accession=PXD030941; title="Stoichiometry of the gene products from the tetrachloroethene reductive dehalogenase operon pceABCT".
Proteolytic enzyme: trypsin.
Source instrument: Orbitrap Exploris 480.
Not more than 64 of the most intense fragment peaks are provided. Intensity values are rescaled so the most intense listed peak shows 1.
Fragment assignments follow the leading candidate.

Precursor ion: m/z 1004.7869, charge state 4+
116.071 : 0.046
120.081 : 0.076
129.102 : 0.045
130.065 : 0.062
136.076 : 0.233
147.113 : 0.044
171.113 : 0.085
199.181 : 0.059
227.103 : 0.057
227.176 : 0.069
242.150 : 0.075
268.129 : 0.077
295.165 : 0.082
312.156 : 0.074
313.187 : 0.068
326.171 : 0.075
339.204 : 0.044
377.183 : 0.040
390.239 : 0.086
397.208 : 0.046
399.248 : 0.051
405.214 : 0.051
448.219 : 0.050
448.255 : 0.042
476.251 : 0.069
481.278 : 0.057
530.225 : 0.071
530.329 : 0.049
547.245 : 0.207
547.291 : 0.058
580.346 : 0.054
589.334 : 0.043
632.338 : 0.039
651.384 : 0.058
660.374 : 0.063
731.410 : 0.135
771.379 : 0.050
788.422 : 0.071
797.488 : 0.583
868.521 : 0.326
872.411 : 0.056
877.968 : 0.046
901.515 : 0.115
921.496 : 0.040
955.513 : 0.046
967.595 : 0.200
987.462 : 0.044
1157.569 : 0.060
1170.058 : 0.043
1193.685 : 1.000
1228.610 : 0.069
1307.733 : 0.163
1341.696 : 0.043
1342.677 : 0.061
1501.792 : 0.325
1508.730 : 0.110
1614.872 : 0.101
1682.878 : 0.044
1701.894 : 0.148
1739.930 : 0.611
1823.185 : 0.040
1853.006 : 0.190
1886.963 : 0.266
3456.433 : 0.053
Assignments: 147.113 (y1), 530.329 (y6), 797.488 (y9), 399.248 (y9²⁺), 868.521 (y10), 967.595 (y11), 1193.685 (y13), 1307.733 (y14), 1739.930 (y18), 1853.006 (y19), 171.113 (b2), 242.150 (b3), 313.187 (b4), 476.251 (b5), 547.291 (b6), 660.374 (b7), 731.410 (b8), 788.422 (b9), 901.515 (b10), 1501.792 (b15), 1614.872 (b16), 1701.894 (b17), 129.102 (y1-H2O), 877.968 (b18-H2O²⁺), 448.255 (a5), 199.181 (int. II-CO), 227.103 (int. PE), 227.176 (int. II), 326.171 (int. PEV), 339.204 (int. VAPA), 377.183 (int. AAAY), 390.239 (int. YII), 397.208 (int. PEVA), 481.278 (int. PAVAAA), 120.081 (imm(F)), 136.076 (imm(Y))
Proposed peptides:
#1 VAAAYAIAGIVKDEELSADYIIPSTFNPEVAPAVAAAVAK (very high)
Modified residues: none
Elemental formula: C184H291N43O57
Calculated monoisotopic mass: 4015.1194 Da
Matched intensity: 74%
Bond coverage: 21 of 39
Neutral mass: 4015.118 Da